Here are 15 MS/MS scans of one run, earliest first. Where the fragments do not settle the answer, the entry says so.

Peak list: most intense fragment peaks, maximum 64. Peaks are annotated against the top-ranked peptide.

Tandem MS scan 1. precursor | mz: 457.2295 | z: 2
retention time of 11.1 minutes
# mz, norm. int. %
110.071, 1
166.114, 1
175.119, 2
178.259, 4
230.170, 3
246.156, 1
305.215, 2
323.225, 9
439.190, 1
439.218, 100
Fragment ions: -
Suggested sequence: no reliable match

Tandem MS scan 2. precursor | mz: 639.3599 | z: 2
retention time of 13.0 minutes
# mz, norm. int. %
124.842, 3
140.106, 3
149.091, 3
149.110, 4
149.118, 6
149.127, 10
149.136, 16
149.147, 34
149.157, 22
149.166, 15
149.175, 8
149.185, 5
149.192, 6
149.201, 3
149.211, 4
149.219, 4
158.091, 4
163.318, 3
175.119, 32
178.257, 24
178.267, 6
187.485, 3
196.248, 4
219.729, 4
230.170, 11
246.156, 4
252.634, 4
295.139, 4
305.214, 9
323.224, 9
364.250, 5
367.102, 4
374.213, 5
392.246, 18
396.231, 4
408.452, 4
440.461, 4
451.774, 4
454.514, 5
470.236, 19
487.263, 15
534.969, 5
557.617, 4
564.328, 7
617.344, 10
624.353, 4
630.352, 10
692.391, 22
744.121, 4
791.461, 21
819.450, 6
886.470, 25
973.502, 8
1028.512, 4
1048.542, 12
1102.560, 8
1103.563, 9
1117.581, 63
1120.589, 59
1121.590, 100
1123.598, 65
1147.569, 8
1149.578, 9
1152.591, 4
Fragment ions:
y1	175.119
y4	487.263
y8	886.470
b1	392.246
b3	564.328
b4	692.391
b5	791.461
y1-NH3	158.091
y4-NH3	470.236
a1	364.250
precursor-H2O 2+	630.352
intact tag	305.214
Suggested sequence: (tmtpro)-SATQVPSQR 0.65 / anything else 0.35

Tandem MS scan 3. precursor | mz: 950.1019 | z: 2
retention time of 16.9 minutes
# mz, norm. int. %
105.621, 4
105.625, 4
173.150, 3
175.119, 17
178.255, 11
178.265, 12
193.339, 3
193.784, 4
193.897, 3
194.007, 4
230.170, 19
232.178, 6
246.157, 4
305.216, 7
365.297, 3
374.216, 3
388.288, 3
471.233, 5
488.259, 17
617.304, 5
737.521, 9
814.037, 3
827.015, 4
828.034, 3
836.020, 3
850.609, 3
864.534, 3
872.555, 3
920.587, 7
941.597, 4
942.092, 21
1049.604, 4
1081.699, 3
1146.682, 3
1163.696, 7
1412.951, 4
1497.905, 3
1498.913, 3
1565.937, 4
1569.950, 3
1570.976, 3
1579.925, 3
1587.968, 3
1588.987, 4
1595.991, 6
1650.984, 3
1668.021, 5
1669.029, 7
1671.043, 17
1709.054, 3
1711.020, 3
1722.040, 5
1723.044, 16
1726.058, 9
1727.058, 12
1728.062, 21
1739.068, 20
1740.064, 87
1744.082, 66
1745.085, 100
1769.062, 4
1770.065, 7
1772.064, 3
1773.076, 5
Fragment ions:
y1	175.119
y2	246.157
y3	374.216
y4	488.259
y5	617.304
y6	1049.604
b1	737.521
b2	850.609
y4-NH3	471.233
precursor-NH3 2+	941.597
intact tag	305.216
Suggested sequence: (tmtpro)-K(tmtpro)LK(tmtpro)ENQAR 0.90
Mods: a TMTpro tag on the N-terminus, a TMTpro tag on K1 and a TMTpro tag on K3 | Molecular formula: C65[13C]21H150N18[15N]6O22 | Precursor error: +0.5 ppm | Matched intensity: 12% | From protein: Myosin-6 (Myh6, Q02566) | Residues: 1109-1116

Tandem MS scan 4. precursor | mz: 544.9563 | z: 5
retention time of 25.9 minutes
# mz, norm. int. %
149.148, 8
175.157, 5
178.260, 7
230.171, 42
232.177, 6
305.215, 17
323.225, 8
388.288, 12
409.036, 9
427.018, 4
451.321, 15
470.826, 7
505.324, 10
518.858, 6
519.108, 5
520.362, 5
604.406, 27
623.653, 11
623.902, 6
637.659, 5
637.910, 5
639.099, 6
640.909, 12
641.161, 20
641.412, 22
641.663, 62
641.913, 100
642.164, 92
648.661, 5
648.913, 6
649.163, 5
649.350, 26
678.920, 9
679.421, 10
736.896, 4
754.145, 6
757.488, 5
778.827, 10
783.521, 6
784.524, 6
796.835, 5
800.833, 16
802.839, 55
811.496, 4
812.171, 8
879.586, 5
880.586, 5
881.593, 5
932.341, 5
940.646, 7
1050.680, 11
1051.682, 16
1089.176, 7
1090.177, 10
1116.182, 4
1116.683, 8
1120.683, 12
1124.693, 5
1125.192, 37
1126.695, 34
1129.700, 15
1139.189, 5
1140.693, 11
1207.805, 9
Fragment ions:
y1	451.321
y3	940.646
y3 2+	470.826
y4 2+	520.362
y6	1207.805
y6 2+	604.406
b4	649.350
b6 2+	757.488
b6 3+	505.324
intact tag	305.215
Suggested sequence: (tmtpro)-GTADK(tmtpro)K(tmtpro)PAVGK(tmtpro)K(tmtpro) 0.90
Mods: a TMTpro tag on the N-terminus, a TMTpro tag on K5, a TMTpro tag on K6, a TMTpro tag on K11 and a TMTpro tag on K12 | Molecular formula: C92[13C]35H219N21[15N]10O31 | Precursor error: +2.2 ppm | Matched intensity: 14% | From protein: Large ribosomal subunit protein uL4 (Rpl4, Q9D8E6) | Residues: 373-384

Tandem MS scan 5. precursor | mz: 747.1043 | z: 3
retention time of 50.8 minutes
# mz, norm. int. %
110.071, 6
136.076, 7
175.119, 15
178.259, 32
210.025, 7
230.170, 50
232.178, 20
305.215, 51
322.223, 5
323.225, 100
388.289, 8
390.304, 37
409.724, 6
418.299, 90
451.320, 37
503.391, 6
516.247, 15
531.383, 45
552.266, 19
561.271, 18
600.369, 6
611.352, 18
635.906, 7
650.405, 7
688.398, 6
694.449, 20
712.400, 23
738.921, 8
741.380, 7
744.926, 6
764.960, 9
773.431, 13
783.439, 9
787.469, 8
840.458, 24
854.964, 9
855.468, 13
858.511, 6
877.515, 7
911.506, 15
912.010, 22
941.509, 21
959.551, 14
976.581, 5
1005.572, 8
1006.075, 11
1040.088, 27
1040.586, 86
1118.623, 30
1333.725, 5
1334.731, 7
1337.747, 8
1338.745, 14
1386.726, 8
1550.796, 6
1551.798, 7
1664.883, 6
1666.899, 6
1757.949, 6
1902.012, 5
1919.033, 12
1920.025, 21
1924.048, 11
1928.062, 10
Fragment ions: -
Suggested sequence: unknown

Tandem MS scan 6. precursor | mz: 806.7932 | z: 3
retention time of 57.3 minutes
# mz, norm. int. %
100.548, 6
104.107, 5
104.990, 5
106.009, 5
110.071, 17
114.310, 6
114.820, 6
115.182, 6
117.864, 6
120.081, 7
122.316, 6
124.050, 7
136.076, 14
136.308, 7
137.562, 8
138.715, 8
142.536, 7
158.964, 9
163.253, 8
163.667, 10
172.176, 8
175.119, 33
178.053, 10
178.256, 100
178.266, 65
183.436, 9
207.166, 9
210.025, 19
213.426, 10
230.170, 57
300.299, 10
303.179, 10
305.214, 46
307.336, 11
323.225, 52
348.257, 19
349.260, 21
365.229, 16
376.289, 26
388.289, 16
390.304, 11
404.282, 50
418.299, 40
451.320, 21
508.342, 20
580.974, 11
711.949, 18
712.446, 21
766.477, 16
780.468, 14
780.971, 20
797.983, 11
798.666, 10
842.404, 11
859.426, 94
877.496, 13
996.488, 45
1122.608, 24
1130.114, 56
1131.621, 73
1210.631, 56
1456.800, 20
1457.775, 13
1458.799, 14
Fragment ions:
y1	175.119
y2	303.179
y6	859.426
y7	996.488
b1	418.299
b6	877.496
b8 2+	711.949
b9 2+	780.468
b14 2+	1122.608
y6-NH3	842.404
a1	390.304
immonium H	110.071
intact tag	305.214
b8 2+ iso1	712.446
b9 2+ iso1	780.971
Suggested sequence: (tmtpro)-ITASEALK(tmtpro)HPWIC(cam)QR 0.70 / anything else 0.30

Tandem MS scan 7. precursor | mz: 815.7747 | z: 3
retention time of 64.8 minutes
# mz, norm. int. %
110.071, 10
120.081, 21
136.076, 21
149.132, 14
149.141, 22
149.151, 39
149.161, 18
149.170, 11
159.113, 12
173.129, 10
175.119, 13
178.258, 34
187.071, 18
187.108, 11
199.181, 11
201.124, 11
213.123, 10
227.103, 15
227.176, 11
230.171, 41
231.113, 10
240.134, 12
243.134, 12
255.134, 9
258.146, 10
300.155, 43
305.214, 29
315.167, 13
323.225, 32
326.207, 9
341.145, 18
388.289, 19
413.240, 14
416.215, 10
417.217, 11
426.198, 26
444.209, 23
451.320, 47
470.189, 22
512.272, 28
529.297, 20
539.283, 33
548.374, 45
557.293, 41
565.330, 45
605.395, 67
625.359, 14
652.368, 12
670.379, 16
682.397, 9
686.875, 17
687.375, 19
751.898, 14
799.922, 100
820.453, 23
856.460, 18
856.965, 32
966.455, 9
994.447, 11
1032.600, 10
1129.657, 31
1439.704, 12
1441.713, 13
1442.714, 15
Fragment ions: -
Suggested sequence: unassigned

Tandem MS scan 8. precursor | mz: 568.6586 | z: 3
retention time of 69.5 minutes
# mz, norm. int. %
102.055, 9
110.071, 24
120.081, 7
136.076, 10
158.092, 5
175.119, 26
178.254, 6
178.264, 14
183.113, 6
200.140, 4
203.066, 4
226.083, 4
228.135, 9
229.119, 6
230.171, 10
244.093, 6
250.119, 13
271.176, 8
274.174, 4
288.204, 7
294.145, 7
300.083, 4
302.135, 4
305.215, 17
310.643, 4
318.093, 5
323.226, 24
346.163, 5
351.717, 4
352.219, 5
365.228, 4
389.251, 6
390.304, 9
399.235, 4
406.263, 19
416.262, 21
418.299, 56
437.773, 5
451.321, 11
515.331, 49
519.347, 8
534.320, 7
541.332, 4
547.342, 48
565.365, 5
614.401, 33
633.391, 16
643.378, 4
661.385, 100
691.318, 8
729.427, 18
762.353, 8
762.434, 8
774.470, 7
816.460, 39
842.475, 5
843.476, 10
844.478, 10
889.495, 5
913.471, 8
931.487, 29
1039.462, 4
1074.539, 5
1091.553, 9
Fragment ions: -
Suggested sequence: no peptide assigned

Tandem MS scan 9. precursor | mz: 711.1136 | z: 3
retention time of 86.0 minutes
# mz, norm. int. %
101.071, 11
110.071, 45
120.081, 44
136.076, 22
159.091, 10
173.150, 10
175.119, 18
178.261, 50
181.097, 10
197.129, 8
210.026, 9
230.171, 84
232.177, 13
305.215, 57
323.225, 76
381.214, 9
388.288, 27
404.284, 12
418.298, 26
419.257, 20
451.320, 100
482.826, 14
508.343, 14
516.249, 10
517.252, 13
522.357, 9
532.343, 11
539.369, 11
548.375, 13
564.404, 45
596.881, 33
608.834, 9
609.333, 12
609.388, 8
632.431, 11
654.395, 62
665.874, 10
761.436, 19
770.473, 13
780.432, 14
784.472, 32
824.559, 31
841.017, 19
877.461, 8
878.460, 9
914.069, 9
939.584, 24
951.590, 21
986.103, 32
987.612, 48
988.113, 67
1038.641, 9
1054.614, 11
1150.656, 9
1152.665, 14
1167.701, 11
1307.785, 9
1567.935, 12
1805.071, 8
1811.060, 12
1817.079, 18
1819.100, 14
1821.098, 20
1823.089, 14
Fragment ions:
y1	451.320
y2	564.404
y4	824.559
y5	939.584
y6	1054.614
y7	1167.701
b1	419.257
b2	532.343
b3 2+	482.826
b4 2+	539.369
b5 2+	596.881
b6	1307.785
b6 2+	654.395
b8	1567.935
b8 2+	784.472
b9 2+	841.017
immonium F	120.081
intact tag	305.215
Suggested sequence: (tmtpro)-NLK(tmtpro)LDDLFLK(tmtpro) 0.99
Mods: a TMTpro tag on the N-terminus, a TMTpro tag on K3 and a TMTpro tag on K10 | Molecular formula: C81[13C]21H170N16[15N]6O25 | Precursor error: -2.1 ppm | Matched intensity: 38% | From protein: Leucine-rich PPR motif-containing protein, mitochondrial (Lrpprc, Q6PB66) | Residues: 1346-1355

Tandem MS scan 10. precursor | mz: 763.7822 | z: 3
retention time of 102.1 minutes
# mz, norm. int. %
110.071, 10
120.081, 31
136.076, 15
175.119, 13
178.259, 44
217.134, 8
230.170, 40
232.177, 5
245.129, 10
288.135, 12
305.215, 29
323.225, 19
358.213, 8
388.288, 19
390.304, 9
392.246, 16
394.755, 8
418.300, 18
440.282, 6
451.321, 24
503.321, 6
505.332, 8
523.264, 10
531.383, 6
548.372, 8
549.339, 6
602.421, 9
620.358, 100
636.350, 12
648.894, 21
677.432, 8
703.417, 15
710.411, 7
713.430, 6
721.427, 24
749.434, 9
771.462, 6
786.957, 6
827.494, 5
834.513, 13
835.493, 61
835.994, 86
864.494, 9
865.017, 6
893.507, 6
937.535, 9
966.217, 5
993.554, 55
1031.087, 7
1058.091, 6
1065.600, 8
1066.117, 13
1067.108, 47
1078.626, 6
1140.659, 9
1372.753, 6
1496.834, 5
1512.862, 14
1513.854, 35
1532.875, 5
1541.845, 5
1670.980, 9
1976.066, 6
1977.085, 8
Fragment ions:
y1	175.119
y4	523.264
y5	636.350
y6	749.434
y8	993.554
y9 2+	713.430
y10 2+	786.957
y11 2+	835.493
b1	392.246
b2	505.332
b3	620.358
b6 2+	648.894
b9 2+	827.494
int(PFI)	358.213
int(PFK(tmtpro))	677.432
immonium F	120.081
intact tag	305.215
y11 2+ iso1	835.994
Suggested sequence: (tmtpro)-SLDPFK(tmtpro)PFIIFSNR 0.99
Mods: a TMTpro tag on the N-terminus and a TMTpro tag on K6 | Molecular formula: C97[13C]14H171N21[15N]4O26 | Precursor error: +3.0 ppm | Matched intensity: 46% | From protein: Prolow-density lipoprotein receptor-related protein 1 (Lrp1, Q91ZX7) | Residues: 1264-1277

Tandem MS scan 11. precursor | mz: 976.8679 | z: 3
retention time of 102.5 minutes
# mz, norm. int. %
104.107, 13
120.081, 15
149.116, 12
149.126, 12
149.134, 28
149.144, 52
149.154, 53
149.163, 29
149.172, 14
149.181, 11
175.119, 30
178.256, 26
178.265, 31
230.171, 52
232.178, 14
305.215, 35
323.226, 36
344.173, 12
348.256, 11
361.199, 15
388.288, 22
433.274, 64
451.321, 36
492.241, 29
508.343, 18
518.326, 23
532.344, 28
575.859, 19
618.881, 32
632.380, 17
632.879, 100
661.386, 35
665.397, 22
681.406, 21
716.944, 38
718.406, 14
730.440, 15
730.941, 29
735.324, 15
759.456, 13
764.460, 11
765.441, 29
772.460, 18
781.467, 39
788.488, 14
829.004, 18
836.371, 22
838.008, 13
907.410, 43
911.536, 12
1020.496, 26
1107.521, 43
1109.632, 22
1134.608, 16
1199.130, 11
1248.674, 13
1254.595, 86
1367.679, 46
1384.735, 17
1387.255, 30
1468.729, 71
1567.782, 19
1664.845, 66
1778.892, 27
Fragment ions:
y1	175.119
y2	361.199
y3	492.241
y5	735.324
y6	836.371
y7	907.410
y8	1020.496
y9	1107.521
y10	1254.595
y11	1367.679
y12	1468.729
y13	1567.782
y14	1664.845
y15	1778.892
y17 2+	1134.608
y18 2+	1199.130
y19 2+	1248.674
b1	433.274
b2	532.344
b3	661.386
b4	718.406
b5 2+	575.859
b6 2+	632.879
b7 2+	681.406
b8 2+	730.941
b9 2+	781.467
b10 2+	838.008
b11 2+	911.536
y2-NH3	344.173
b9-H2O 2+	772.460
b10-H2O 2+	829.004
immonium F	120.081
intact tag	305.215
Suggested sequence: (tmtpro)-QVEGK(tmtpro)NPVTIFSLATNEMWR 0.99
Mods: a TMTpro tag on the N-terminus and a TMTpro tag on K5 | Molecular formula: C119[13C]14H212N30[15N]4O37S | Precursor error: -0.2 ppm | Matched intensity: 58% | From protein: Single-stranded DNA-binding protein, mitochondrial (Ssbp1, Q9CYR0) | Residues: 47-66

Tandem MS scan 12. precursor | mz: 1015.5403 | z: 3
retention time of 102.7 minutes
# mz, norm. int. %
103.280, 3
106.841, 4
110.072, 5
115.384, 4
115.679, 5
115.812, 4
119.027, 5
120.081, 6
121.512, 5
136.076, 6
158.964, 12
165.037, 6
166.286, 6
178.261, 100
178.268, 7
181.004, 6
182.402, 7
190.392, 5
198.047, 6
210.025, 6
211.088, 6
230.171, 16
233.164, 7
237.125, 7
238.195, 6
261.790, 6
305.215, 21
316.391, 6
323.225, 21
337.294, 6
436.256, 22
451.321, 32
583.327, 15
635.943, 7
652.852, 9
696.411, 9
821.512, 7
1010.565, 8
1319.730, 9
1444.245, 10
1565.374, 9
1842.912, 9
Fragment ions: -
Suggested sequence: unassigned

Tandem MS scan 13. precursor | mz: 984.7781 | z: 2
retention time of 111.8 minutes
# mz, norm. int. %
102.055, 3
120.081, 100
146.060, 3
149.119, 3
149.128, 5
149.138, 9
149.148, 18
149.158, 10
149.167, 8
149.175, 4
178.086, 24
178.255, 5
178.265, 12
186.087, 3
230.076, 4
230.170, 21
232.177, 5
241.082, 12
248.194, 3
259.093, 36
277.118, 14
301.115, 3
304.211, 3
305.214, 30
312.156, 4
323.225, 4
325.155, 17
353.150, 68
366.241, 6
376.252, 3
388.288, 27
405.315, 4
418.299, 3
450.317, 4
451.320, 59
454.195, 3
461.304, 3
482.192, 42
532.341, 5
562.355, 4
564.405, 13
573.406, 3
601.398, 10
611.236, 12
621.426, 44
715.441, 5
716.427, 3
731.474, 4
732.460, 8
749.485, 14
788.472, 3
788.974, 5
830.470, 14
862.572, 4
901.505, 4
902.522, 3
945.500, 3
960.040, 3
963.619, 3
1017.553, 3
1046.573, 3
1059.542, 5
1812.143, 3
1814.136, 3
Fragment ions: -
Suggested sequence: no confident match

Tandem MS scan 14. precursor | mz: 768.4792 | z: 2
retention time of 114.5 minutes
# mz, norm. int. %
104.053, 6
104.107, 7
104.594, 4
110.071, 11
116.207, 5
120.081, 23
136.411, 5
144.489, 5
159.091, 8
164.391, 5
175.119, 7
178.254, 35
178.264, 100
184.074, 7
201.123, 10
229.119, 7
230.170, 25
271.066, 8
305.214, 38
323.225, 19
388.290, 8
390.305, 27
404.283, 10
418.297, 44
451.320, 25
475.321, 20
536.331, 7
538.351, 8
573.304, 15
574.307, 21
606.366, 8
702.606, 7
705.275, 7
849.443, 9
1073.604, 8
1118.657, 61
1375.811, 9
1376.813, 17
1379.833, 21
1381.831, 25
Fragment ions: -
Suggested sequence: no confident match

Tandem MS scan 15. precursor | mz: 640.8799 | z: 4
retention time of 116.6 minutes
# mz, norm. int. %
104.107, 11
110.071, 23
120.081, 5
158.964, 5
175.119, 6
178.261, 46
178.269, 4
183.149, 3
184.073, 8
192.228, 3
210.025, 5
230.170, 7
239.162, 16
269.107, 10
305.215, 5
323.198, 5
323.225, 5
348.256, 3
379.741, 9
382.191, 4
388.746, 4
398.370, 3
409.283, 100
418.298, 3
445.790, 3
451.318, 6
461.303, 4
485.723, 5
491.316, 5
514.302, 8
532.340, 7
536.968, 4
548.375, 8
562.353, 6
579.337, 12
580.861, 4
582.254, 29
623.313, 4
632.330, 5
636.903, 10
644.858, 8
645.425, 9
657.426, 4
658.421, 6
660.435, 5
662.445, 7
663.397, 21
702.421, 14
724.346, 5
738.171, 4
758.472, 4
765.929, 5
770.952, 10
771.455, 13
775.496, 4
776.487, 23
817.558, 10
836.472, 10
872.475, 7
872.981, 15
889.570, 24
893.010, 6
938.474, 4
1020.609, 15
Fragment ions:
y1	175.119
y4	817.558
y4 2+	409.283
y8 2+	636.903
y9 2+	702.421
y10 2+	770.952
y10 3+	514.302
y11 2+	836.472
y12 2+	893.010
b2	491.316
b3	562.353
b4	663.397
b5	776.487
b6	889.570
b7	1020.609
b8 2+	579.337
b9 2+	644.858
b13 2+	872.475
b5-H2O	758.472
int(MH)	269.107
int(LMH)	382.191
immonium H	110.071
intact tag	305.215
y10 2+ iso1	771.455
Suggested sequence: (tmtpro)-SVATLLMHMLQVDPLK(tmtpro)R 0.99
Mods: a TMTpro tag on the N-terminus and a TMTpro tag on K16 | Molecular formula: C102[13C]14H200N26[15N]4O29S2 | Precursor error: +0.6 ppm | Matched intensity: 55% | From protein: 5'-AMP-activated protein kinase catalytic subunit alpha-2 (Prkaa2, Q8BRK8) | Residues: 240-256

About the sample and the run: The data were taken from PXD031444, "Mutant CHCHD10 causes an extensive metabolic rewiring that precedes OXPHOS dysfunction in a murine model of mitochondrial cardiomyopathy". Sample species: Mus musculus. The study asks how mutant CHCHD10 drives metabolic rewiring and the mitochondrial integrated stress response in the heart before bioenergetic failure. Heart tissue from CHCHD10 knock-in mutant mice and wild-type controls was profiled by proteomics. Protease used: trypsin. Instrument used: Orbitrap Fusion Lumos. Fragmentation used: HCD.